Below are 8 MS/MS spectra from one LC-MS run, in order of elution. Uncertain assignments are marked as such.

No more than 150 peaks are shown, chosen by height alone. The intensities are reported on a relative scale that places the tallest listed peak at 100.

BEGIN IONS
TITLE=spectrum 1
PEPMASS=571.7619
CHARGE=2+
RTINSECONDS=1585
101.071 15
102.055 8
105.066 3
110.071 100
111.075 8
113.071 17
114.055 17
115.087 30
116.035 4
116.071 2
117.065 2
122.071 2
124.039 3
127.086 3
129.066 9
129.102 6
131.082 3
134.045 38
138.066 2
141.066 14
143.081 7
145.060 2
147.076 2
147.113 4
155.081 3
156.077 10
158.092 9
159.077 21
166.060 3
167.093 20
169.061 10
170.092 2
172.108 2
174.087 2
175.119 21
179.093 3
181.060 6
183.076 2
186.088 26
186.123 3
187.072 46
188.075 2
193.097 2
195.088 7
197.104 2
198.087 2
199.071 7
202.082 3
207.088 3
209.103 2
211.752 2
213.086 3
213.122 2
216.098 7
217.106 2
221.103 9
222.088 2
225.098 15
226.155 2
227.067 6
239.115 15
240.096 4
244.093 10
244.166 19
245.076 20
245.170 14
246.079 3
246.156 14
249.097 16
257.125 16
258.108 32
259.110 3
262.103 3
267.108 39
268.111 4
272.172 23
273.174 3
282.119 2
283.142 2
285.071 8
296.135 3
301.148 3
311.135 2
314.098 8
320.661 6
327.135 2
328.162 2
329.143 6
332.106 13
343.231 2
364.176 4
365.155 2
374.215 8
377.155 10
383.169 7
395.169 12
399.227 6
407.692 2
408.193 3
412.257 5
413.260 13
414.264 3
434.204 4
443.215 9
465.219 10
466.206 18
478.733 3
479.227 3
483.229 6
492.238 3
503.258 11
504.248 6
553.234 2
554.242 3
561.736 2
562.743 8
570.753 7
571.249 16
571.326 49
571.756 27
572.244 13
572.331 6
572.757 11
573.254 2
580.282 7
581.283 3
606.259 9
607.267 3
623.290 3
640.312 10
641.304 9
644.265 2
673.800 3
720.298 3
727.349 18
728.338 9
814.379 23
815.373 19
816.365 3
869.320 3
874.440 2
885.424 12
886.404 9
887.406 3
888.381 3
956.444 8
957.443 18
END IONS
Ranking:
- GQ(deam)AASSHEQAR - 0.95
Peak assignments:
175.119	y1+
246.156	y2+
374.215	y3+
503.258	y4+
640.312	y5+
320.661	y5++
727.349	y6+
364.176	y6++
814.379	y7+
407.692	y7++
885.424	y8+
443.215	y8++
956.444	y9+
478.733	y9++
187.072	b2+
258.108	b3+
329.143	b4+
158.092	y1-NH3+
623.290	y5-NH3+
434.204	y8-H2O++
169.061	b2-H2O+
240.096	b3-H2O+
311.135	b4-H2O+
159.077	a2+
301.148	a4+
377.155	internal HEQ-H2O
383.169	internal ASSH
395.169	internal HEQ
466.206	internal HEQA
101.071	imm Q
102.055	imm E
110.071	imm H
111.075	imm H M+1
188.075	b2+ M+1
259.110	b3+ M+1

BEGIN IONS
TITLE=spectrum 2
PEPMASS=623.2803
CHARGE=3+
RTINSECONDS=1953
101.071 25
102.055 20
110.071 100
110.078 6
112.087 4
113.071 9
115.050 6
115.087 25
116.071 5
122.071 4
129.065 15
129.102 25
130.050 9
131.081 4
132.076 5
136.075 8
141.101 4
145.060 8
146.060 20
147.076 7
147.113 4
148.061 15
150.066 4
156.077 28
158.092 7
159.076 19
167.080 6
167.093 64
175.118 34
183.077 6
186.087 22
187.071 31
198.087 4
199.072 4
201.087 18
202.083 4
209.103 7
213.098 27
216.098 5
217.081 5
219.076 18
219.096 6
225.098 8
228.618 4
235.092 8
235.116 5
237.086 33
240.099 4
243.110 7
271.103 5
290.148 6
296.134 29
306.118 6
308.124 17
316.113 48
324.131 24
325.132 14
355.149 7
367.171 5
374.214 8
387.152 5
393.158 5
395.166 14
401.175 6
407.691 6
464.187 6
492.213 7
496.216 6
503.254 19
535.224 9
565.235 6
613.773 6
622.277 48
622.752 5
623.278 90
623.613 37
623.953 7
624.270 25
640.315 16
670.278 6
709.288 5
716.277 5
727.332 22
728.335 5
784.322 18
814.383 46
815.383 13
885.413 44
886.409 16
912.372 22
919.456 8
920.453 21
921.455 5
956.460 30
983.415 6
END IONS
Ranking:
- HAE(cam)TSSGGQAASSHEQAR - 0.35
- (cam)-HAETSSGGQAASSHEQAR - 0.30
- H(cam)AETSSGGQAASSHEQAR - 0.10
The fragments leave the site open.
Peak assignments (top candidate):
175.118	y1+
374.214	y3+
503.254	y4+
640.315	y5+
814.383	y7+
407.691	y7++
885.413	y8+
956.460	y9+
209.103	b2+
395.166	b3+
198.087	b3++
496.216	b4+
670.278	b6+
784.322	b8+
912.372	b9+
983.415	b10+
492.213	b10++
158.092	y1-NH3+
565.235	b5-H2O+
709.288	b7-H2O+
355.149	b7-H2O++
367.171	a3+
623.278	precursor+++
202.083	internal SGG
243.110	internal GGQ
101.071	imm Q
102.055	imm E
110.071	imm H
112.087	imm R-NH3
623.613	precursor+++ M+1
815.383	y7+ M+1
886.409	y8+ M+1

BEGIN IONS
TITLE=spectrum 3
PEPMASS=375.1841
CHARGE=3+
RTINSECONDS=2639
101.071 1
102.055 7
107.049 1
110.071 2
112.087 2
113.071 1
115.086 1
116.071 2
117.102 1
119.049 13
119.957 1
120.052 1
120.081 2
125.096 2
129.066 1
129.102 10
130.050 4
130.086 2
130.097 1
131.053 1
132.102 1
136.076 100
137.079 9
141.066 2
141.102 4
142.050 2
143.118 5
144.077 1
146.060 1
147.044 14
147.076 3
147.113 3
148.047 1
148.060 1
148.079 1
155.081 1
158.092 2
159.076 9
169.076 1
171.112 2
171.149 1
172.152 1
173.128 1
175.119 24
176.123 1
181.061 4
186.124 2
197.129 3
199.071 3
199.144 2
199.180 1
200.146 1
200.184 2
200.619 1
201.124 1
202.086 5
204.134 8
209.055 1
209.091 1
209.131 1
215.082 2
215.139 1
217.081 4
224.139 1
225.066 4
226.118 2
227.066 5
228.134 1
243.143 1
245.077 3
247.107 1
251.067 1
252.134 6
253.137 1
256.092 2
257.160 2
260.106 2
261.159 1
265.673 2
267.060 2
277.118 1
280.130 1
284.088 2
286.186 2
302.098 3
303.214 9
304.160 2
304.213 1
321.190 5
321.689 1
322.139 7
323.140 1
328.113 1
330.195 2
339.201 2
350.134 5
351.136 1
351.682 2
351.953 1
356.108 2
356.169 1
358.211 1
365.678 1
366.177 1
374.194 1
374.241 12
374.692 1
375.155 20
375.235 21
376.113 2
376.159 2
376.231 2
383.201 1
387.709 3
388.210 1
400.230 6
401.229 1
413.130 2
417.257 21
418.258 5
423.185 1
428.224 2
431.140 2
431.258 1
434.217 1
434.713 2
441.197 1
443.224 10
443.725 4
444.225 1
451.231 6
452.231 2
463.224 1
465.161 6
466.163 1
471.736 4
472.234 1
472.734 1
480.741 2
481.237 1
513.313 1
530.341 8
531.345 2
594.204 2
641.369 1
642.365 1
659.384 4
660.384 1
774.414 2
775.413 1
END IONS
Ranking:
- (cam)-YEDEINKR - 0.50
- YE(cam)DEINKR - 0.40
The fragments leave the site open.
Peak assignments (top candidate):
175.119	y1+
303.214	y2+
417.257	y3+
209.131	y3++
530.341	y4+
265.673	y4++
659.384	y5+
330.195	y5++
774.414	y6+
387.709	y6++
350.134	b2+
465.161	b3+
594.204	b4+
158.092	y1-NH3+
286.186	y2-NH3+
400.230	y3-NH3+
200.619	y3-NH3++
513.313	y4-NH3+
257.160	y4-NH3++
641.369	y5-H2O+
321.190	y5-H2O++
443.224	y7-H2O++
322.139	a2+
217.081	internal ED-CO
227.066	internal ED-H2O
228.134	internal IN
243.143	internal NK
245.077	internal ED
102.055	imm E
112.087	imm R-NH3
136.076	imm Y
137.079	imm Y M+1
176.123	y1+ M+1
321.689	y5-H2O++ M+1
323.140	a2+ M+1
351.136	b2+ M+1
388.210	y6++ M+1
401.229	y3-NH3+ M+1
418.258	y3+ M+1
443.725	y7-H2O++ M+1
444.225	y7-H2O++ M+2
466.163	b3+ M+1
531.345	y4+ M+1
660.384	y5+ M+1
775.413	y6+ M+1

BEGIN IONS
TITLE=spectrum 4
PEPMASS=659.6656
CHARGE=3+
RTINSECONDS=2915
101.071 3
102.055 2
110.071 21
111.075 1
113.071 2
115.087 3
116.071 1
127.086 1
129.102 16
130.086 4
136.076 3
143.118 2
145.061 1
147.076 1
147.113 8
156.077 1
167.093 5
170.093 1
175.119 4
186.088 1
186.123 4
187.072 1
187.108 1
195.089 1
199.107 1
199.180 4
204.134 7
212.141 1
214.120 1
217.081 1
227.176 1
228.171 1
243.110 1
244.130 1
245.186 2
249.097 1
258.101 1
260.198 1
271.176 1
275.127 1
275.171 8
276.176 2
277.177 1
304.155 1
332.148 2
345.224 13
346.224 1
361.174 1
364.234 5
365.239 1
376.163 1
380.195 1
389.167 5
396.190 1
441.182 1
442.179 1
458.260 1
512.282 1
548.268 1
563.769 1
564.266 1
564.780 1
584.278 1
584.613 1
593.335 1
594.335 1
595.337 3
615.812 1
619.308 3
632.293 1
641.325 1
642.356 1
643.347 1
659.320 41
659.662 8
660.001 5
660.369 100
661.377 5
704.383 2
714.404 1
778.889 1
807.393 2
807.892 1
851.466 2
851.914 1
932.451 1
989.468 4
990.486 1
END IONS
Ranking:
- LIHH(cam)GVHHGANQAGSEAGK - 0.65
Peak assignments:
147.113	y1+
204.134	y2+
275.171	y3+
548.268	y6+
619.308	y7+
932.451	y10+
989.468	y11+
563.769	y12++
632.293	y13++
807.393	y16++
584.278	y17+++
227.176	b2+
364.234	b3+
714.404	b6+
851.466	b7+
615.812	b11++
851.914	b16++
129.102	y1-H2O+
130.086	y1-NH3+
186.123	y2-H2O+
187.108	y2-NH3+
778.889	b15-NH3++
199.180	a2+
659.662	precursor+++
145.061	internal GS
167.093	internal HG-CO
186.088	internal AN
195.089	internal HG
217.081	internal SE
243.110	internal NQ
275.127	internal HH
304.155	internal HH(cam)-CO
332.148	internal HH(cam)
389.167	internal HH(cam)G
101.071	imm Q
102.055	imm E
110.071	imm H
111.075	imm H M+1
276.176	y3+ M+1
277.177	y3+ M+2
365.239	b3+ M+1
564.266	y12++ M+1
584.613	y17+++ M+1
660.001	precursor+++ M+1
807.892	y16++ M+1

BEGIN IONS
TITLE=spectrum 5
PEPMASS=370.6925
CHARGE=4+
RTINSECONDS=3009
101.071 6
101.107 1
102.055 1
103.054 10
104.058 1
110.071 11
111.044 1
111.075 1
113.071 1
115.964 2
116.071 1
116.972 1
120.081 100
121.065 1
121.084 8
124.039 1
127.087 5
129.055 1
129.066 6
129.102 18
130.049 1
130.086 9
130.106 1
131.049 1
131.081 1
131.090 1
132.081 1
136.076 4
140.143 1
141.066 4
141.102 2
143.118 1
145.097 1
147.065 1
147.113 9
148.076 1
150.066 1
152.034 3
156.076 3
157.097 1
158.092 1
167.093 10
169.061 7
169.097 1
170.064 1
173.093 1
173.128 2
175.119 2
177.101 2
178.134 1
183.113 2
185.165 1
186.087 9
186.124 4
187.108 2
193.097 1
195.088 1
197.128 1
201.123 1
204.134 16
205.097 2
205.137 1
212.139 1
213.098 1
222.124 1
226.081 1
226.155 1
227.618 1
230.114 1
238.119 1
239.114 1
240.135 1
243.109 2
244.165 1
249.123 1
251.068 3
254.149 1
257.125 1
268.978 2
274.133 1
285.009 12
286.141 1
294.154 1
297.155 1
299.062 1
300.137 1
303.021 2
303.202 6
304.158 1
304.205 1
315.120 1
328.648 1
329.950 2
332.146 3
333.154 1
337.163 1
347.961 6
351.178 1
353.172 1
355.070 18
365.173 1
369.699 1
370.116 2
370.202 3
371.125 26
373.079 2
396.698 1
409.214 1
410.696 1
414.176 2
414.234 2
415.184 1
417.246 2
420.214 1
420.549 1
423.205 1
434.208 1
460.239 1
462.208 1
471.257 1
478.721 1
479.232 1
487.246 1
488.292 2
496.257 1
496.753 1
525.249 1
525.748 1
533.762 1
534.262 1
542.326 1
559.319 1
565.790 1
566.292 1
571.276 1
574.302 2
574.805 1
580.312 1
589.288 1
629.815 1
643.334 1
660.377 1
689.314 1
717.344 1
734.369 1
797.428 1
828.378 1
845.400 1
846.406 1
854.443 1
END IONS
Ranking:
- FGQGVH(cam)HTAGQVGK - 0.35
- FGQGVHH(cam)TAGQVGK - 0.35
The fragments leave the site open.
Peak assignments (top candidate):
147.113	y1+
204.134	y2+
303.202	y3+
559.319	y6+
797.428	y8+
496.257	y9++
574.302	y11++
205.097	b2+
333.154	b3+
410.696	b7++
274.133	b7+++
525.249	b10++
129.102	y1-H2O+
130.086	y1-NH3+
186.124	y2-H2O+
187.108	y2-NH3+
414.234	y4-NH3+
471.257	y5-NH3+
643.334	y7-NH3+
487.246	y9-H2O++
565.790	y11-NH3++
177.101	a2+
129.066	internal AG
145.097	internal TA-CO
157.097	internal GV
158.092	internal GQ-CO
173.093	internal TA
186.087	internal GQ
230.114	internal TAG
239.114	internal HT
243.109	internal GQG
257.125	internal AGQ
294.154	internal VH(cam)
332.146	internal H(cam)H
351.178	internal GVH(cam)
479.232	internal QGVH(cam)
101.071	imm Q
101.107	imm K
110.071	imm H
120.081	imm F
111.075	imm H M+1
121.084	imm F M+1
130.106	y1-H2O+ M+1
205.137	y2+ M+1
304.205	y3+ M+1
525.748	b10++ M+1
566.292	y11-NH3++ M+1
574.805	y11++ M+1

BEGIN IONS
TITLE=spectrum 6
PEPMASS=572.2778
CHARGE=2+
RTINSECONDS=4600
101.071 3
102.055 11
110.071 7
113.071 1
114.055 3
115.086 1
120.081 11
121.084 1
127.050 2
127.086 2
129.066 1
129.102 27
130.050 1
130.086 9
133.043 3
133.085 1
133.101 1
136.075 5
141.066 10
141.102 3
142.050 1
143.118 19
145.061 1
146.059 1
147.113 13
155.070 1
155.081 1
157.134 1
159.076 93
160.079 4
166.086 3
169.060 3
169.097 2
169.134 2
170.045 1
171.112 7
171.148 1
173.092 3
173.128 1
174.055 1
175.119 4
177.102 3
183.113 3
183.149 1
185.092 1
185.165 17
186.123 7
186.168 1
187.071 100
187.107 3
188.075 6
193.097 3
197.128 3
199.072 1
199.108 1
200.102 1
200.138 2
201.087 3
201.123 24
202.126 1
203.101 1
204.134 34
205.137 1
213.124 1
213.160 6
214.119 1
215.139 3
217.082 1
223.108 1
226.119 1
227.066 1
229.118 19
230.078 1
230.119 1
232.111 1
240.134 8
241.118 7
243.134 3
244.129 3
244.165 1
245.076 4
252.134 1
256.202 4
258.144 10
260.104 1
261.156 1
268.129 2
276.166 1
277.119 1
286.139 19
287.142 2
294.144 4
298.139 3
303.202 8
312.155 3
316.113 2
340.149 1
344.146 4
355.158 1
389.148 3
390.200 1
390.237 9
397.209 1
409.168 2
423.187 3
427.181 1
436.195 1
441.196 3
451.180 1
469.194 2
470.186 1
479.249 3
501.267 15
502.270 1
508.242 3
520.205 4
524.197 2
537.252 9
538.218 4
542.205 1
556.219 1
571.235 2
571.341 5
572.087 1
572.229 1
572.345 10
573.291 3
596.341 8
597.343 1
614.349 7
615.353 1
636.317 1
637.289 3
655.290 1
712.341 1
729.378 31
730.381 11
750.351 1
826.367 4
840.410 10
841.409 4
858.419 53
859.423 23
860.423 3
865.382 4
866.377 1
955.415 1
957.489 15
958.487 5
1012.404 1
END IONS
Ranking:
- DAVEDLE(-h2o)SVGK - 0.85
Peak assignments:
147.113	y1+
204.134	y2+
303.202	y3+
390.237	y4+
501.267	y5+
614.349	y6+
729.378	y7+
858.419	y8+
957.489	y9+
479.249	y9++
187.071	b2+
286.139	b3+
129.102	y1-H2O+
130.086	y1-NH3+
186.123	y2-H2O+
187.107	y2-NH3+
596.341	y6-H2O+
840.410	y8-H2O+
169.060	b2-H2O+
268.129	b3-H2O+
159.076	a2+
258.144	a3+
143.118	internal AV-CO
171.112	internal AV
199.072	internal E(-h2o)S
201.123	internal VE-CO
217.082	internal ED-CO
226.119	internal SVG-H2O
227.066	internal ED-H2O
229.118	internal VE
244.129	internal SVG
245.076	internal ED
294.144	internal LE(-h2o)S-H2O
298.139	internal E(-h2o)SV
312.155	internal LE(-h2o)S
340.149	internal DLE(-h2o)
344.146	internal VED
355.158	internal E(-h2o)SVG
427.181	internal DLE(-h2o)S
469.194	internal EDLE(-h2o)
102.055	imm E
160.079	a2+ M+1
188.075	b2+ M+1
202.126	internal VE-CO M+1
205.137	y2+ M+1
230.119	internal VE M+1
287.142	b3+ M+1
502.270	y5+ M+1
597.343	y6-H2O+ M+1
615.353	y6+ M+1
730.381	y7+ M+1
841.409	y8-H2O+ M+1
859.423	y8+ M+1
860.423	y8+ M+2
958.487	y9+ M+1

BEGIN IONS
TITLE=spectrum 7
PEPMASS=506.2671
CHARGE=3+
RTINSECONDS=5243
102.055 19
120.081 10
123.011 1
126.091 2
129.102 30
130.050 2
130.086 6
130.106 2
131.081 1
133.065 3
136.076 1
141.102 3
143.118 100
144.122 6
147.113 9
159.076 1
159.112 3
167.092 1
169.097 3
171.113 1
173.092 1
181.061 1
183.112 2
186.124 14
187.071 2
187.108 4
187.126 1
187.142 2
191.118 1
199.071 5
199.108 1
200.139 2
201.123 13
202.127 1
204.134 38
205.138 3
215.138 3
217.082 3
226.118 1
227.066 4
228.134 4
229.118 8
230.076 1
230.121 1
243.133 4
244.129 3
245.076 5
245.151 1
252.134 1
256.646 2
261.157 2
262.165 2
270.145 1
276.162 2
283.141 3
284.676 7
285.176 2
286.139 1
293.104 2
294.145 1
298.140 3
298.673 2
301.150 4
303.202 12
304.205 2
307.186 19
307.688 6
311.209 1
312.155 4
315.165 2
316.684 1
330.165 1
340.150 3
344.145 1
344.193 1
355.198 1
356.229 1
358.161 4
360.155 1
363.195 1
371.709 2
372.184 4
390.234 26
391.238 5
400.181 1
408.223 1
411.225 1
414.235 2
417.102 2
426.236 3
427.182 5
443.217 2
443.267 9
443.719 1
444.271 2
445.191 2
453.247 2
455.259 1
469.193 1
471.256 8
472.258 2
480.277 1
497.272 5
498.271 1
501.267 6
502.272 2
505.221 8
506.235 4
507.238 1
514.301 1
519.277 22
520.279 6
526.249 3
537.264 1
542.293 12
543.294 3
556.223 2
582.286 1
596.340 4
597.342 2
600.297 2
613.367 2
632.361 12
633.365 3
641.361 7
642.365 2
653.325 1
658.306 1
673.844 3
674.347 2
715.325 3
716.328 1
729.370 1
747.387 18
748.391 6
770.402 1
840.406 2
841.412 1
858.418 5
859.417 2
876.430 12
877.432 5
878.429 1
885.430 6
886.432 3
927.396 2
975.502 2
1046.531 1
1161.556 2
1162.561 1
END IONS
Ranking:
- (cam)-LGKDAVEDLESVGK - 0.90
Peak assignments:
147.113	y1+
204.134	y2+
303.202	y3+
390.234	y4+
519.277	y5+
632.361	y6+
316.684	y6++
747.387	y7+
876.430	y8+
975.502	y9+
1046.531	y10+
1161.556	y11+
673.844	y13++
171.113	b1+
228.134	b2+
356.229	b3+
471.256	b4+
542.293	b5+
641.361	b6+
770.402	b7+
885.430	b8+
443.217	b8++
129.102	y1-H2O+
130.086	y1-NH3+
186.124	y2-H2O+
187.108	y2-NH3+
501.267	y5-H2O+
729.370	y7-H2O+
858.418	y8-H2O+
453.247	b4-H2O+
143.118	a1+
200.139	a2+
514.301	a5+
613.367	a6+
159.076	internal DA-CO
187.071	internal DA
199.071	internal ES-H2O
201.123	internal VE-CO
215.138	internal LE-CO
217.082	internal ES
227.066	internal ED-H2O
229.118	internal VE
243.133	internal LE
244.129	internal KD
245.076	internal ED
286.139	internal DAV
301.150	internal GKD
312.155	internal LES-H2O
315.165	internal KDA
330.165	internal LES
340.150	internal EDL-H2O
344.145	internal VED
358.161	internal EDL
372.184	internal GKDA
414.235	internal KDAV
445.191	internal DLES
102.055	imm E
130.106	y1-H2O+ M+1
144.122	a1+ M+1
187.126	y2-H2O+ M+1
202.127	internal VE-CO M+1
205.138	y2+ M+1
230.121	internal VE M+1
304.205	y3+ M+1
391.238	y4+ M+1
443.719	b8++ M+1
472.258	b4+ M+1
502.272	y5-H2O+ M+1
520.279	y5+ M+1
543.294	b5+ M+1
633.365	y6+ M+1
642.365	b6+ M+1
674.347	y13++ M+1
748.391	y7+ M+1
859.417	y8-H2O+ M+1
877.432	y8+ M+1
878.429	y8+ M+2
886.432	b8+ M+1
1162.561	y11+ M+1

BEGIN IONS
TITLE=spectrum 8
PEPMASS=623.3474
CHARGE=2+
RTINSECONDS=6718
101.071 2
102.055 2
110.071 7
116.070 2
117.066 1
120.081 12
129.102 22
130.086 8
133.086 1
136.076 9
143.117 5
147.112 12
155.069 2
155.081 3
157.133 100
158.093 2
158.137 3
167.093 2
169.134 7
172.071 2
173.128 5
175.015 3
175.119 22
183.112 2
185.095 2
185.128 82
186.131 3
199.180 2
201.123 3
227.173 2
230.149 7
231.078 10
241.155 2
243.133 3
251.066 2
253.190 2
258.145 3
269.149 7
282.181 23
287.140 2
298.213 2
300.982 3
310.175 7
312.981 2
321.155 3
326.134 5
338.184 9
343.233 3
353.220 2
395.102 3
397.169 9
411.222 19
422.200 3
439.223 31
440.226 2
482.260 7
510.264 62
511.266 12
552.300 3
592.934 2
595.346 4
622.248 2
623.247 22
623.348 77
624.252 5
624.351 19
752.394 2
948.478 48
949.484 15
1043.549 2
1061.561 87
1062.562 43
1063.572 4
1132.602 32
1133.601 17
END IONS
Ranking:
- LALD(-h2o)VEIATYR - 0.85
Peak assignments:
175.119	y1+
338.184	y2+
510.264	y4+
752.394	y6+
948.478	y8+
1061.561	y9+
1132.602	y10+
185.128	b2+
298.213	b3+
158.093	y1-NH3+
321.155	y2-NH3+
422.200	y3-NH3+
1043.549	y9-H2O+
157.133	a2+
623.348	precursor++
243.133	internal EI
310.175	internal LD(-h2o)V
326.134	internal D(-h2o)VE
102.055	imm E
136.076	imm Y
158.137	a2+ M+1
186.131	b2+ M+1
511.266	y4+ M+1
949.484	y8+ M+1
1062.562	y9+ M+1
1063.572	y9+ M+2
1133.601	y10+ M+1

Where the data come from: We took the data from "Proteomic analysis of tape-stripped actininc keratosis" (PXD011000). Source species: Homo sapiens. Tape-stripped stratum corneum; RapiGest extraction with sonication and heating, TCEP reduction, iodoacetamide alkylation, trypsin digestion, Oasis HLB desalting; label-free LC-MS/MS on Q Exactive. Recorded for this sample: material: skin stratum corneum (tape strip); clinical group: normal skin. Proteolytic enzyme: trypsin. These are HCD spectra acquired on Q Exactive.